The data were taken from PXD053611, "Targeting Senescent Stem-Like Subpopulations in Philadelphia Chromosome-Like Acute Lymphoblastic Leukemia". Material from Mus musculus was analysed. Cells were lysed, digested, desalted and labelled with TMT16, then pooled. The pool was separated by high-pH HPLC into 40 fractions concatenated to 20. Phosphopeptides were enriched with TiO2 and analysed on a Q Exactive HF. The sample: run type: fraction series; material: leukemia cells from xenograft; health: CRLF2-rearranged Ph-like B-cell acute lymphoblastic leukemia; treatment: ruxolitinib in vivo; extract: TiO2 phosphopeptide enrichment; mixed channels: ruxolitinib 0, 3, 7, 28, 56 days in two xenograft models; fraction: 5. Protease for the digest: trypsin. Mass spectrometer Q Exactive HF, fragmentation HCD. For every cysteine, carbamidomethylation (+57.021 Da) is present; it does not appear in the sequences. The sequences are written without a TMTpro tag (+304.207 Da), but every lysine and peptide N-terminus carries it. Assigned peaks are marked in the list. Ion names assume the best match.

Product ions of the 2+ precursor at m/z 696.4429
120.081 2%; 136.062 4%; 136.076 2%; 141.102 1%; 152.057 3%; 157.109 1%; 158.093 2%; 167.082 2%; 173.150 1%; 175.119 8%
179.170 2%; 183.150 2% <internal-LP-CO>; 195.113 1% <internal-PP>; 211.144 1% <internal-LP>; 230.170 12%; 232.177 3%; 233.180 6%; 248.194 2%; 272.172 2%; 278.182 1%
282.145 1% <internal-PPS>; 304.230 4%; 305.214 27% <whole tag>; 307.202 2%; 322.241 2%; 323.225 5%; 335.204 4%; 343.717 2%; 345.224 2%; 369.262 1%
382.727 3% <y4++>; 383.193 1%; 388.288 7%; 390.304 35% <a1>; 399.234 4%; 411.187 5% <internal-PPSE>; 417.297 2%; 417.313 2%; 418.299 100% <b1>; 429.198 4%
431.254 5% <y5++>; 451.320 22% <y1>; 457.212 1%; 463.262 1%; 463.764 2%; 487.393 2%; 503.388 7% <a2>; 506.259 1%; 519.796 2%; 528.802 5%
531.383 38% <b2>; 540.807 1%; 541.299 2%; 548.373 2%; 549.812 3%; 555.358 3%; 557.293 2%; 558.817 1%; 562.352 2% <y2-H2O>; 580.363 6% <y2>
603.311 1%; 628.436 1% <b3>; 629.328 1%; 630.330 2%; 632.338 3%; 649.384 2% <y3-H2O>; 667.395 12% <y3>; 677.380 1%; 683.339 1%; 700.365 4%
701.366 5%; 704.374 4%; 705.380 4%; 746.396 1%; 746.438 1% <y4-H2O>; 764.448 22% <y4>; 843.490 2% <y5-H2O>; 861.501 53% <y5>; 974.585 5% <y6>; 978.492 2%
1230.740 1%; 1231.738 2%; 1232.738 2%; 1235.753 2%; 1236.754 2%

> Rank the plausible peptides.
LLPPSEK [very strong, 99%]

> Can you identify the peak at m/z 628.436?
You are looking at b3 at m/z 628.436, which corresponds to the first 3 residues (LLP), charge 1+.